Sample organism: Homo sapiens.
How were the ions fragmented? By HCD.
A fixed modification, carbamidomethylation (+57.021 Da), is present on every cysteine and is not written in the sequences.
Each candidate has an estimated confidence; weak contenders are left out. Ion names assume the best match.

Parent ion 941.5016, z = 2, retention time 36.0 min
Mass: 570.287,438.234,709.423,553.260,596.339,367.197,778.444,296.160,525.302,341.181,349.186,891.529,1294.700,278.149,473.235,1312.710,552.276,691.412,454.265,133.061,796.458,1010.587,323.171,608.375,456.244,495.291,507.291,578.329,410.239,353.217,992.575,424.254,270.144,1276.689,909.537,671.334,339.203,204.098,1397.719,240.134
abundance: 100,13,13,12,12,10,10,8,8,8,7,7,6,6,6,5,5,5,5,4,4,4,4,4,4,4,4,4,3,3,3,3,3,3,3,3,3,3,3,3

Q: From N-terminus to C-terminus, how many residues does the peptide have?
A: A total of 21 residues.

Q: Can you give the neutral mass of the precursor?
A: Evaluating 2 × (m/z − 1.00728) gives 1880.989 Da.

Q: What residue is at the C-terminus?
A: N, that is, asparagine.

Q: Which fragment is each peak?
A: 133.061 (y1) | 204.098 (y2) | 473.235 (y5) | 570.287 (y6) | 671.334 (y7) | 270.144 (b3) | 341.181 (b4) | 454.265 (b5) | 525.302 (b6) | 596.339 (b7) | 709.423 (b8) | 796.458 (b9) | 909.537 (b10) | 1010.587 (b11) | 1312.710 (b15) | 552.276 (y6-H2O) | 553.260 (y6-NH3) | 323.171 (b4-H2O) | 507.291 (b6-H2O) | 578.329 (b7-H2O) | 691.412 (b8-H2O) | 778.444 (b9-H2O) | 891.529 (b10-H2O) | 992.575 (b11-H2O) | 1294.700 (b15-H2O) | 240.134 (PAA internal) | 278.149 (TPP-H2O internal) | 296.160 (TPP internal) | 353.217 (PAAL internal) | 367.197 (PPTA internal) | 424.254 (PAALA internal) | 438.234 (PPTAA internal) | 495.291 (PAALAA internal)

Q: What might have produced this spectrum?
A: TPAALAALSLTGSGTPPTAAN
Confidence in the match: very strong, 99%

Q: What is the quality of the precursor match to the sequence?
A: The calculated m/z is 941.4995, so the error is +2.3 ppm.